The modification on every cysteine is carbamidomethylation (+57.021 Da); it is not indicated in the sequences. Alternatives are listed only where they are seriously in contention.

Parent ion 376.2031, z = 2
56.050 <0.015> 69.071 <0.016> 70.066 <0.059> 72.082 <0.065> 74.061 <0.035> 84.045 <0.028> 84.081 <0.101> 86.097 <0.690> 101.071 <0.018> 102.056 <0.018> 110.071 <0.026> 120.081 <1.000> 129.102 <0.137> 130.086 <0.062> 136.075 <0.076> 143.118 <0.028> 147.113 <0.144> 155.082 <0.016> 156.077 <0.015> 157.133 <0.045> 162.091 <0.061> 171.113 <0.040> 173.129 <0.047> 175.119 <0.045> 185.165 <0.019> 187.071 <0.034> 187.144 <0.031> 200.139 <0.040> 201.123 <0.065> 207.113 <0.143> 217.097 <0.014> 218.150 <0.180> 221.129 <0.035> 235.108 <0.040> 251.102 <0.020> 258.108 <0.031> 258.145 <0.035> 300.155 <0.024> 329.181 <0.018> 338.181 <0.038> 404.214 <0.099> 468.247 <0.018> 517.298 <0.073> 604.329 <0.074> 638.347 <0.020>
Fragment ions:
147.113,y1+
218.150,y2+
404.214,y4+
517.298,y5+
604.329,y6+
235.108,b2+
129.102,y1-H2O+
130.086,y1-NH3+
200.139,y2-H2O+
201.123,y2-NH3+
329.181,y3-H2O+
217.097,b2-H2O+
207.113,a2+
143.118,internal LG-CO
171.113,internal LG
187.071,internal GE
258.108,internal GEA
258.145,internal SLG
300.155,internal LGE
84.045,imm(E-H2O)
84.081,imm(K-NH3)
86.097,imm(L/I)
102.056,imm(E)
120.081,imm(F)
Sequence: FSLGEAK
Est. probability: 0.99
Monoisotopic mass: 750.3912 Da
Share of listed intensity explained: 81%
Bonds covered: 5 of 6
Precursor neutral mass: 750.392 Da
Order not fixed by the main ion series: G4-E5

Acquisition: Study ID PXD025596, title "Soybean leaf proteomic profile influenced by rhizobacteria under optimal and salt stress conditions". In terms of species, the sample is from Glycine max. Conditions of this sample: material: leaf; setting: growth chamber, vermiculite; time: 28 days after planting. Digestion of the proteins employed trypsin. Spectra from Q Exactive HF.